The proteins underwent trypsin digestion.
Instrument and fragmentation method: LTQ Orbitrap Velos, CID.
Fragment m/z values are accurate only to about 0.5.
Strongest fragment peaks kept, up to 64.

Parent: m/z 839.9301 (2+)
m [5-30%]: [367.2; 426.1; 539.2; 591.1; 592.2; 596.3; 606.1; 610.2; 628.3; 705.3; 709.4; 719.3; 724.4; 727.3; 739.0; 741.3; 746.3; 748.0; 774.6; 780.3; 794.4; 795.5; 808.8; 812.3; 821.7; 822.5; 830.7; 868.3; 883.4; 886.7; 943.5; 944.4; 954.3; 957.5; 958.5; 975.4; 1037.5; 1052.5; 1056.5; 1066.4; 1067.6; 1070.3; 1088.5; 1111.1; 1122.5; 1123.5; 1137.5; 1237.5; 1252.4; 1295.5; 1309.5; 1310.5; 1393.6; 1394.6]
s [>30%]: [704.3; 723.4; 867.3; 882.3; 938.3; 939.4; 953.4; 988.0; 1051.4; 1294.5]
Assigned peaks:
367.2  b_4-H2O
539.2  b_6-H2O
591.1  y_5
592.2  y_5 M+1
610.2  b_7-H2O
628.3  b_7
704.3  y_6
705.3  y_6 M+1
723.4  b_8-H2O
724.4  b_8-H2O M+1
741.3  b_8
748.0  y_14++
794.4  b_9-H2O
795.5  b_9-H2O M+1
812.3  b_9
867.3  y_7
868.3  y_7 M+1
938.3  y_8
939.4  y_8 M+1
957.5  b_10-H2O
958.5  b_10-H2O M+1
975.4  b_10
1051.4  y_9
1052.5  y_9 M+1
1088.5  b_11
1122.5  y_10
1123.5  y_10 M+1
1237.5  y_11
1294.5  y_12
1295.5  y_12 M+1
1393.6  y_13
1394.6  y_13 M+1
Best match: IATVGDAIAYIEEN[Deamidated]AK
Estimated confidence: highly likely, 95%
Mods: deamidation on N14
Formula: C74H119N17O27
Backbone bonds with an ion: 10 of 15
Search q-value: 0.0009